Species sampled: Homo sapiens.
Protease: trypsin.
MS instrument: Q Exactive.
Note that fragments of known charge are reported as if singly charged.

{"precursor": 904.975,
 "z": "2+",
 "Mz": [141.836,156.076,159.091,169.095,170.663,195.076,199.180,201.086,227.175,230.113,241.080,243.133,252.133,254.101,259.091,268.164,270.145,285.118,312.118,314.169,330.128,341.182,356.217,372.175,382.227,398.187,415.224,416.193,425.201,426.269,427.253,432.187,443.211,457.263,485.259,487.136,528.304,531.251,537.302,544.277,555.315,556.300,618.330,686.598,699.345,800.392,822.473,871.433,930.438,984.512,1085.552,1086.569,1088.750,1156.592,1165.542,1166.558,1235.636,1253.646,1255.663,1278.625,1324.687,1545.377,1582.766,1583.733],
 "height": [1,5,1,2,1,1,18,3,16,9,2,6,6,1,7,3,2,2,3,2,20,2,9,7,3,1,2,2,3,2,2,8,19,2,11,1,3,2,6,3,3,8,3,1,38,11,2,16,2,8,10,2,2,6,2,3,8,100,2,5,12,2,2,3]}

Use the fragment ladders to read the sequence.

Taking the precursor at m/z 904.975 with its charge of 2+, we get a neutral mass of 1807.935 Da.

y series, C-terminal end first, starting from the mass of water plus a proton (19.018):
y1 156.076: +137.058 = H
y2 285.118: +129.042 = E
y3 432.187: +147.069 = F
y4 531.251: +99.064 = V
y6 699.345: +168.094 = a gap that may be A + P (this step gives no order)
y7 800.392: +101.047 = T
y8 871.433: +71.041 = A
y9 984.512: +113.079 = L/I
y10 1085.552: +101.040 = T
y11 1156.592: +71.040 = A
y12 1253.646: +97.054 = P
y13 1324.687: +71.041 = A
y15 1582.766: +258.079 = tentatively E + E
End of the y ladder to MH+: 226.18 = tentatively L/I + L/I

From the N-terminus, the b series, with one proton (1.007) as its origin:
b2 227.175: +226.168 = tentatively L/I + L/I
b3 356.217: +129.042 = E
b4 485.259: +129.042 = E
b5 556.300: +71.041 = A

These steps get as far as {226.168}EEAPATLAT{168.094}VFEH, leaving the gaps open. L stands for leucine or isoleucine, which have the same mass.

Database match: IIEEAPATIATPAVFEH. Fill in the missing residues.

- II: calculated 226.168, observed 226.168
- PA: calculated 168.090, observed 168.094
Its calculated mass is 1807.936 Da, and the precursor gives 1807.935.

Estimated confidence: 99%
What each peak is:
y12: 1253.646
y6: 699.345
EEA internal: 330.128
IEEA internal: 443.211
a2: 199.180
y8: 871.433
b2: 227.175
y13: 1324.687
y7: 800.392
b4: 485.259
y10: 1085.552
b3: 356.217
y3: 432.187
b5: 556.300
y9: 984.512
y12-H2O: 1235.636
IEE internal: 372.175
EE internal: 259.091
IE internal: 243.133
y11: 1156.592
PAT-H2O internal: 252.133
y1: 156.076
y12-H2O++: 618.330
EEA-H2O internal: 312.118
a5: 528.304
PATIAT internal: 555.315
PAVFE internal: 544.277
PAV internal: 268.164
EA internal: 201.086
y15: 1582.766
PAT internal: 270.145
a4: 457.263
AP internal: 169.095
EE-H2O internal: 241.080
APAT internal: 341.182
y2: 285.118
y4: 531.251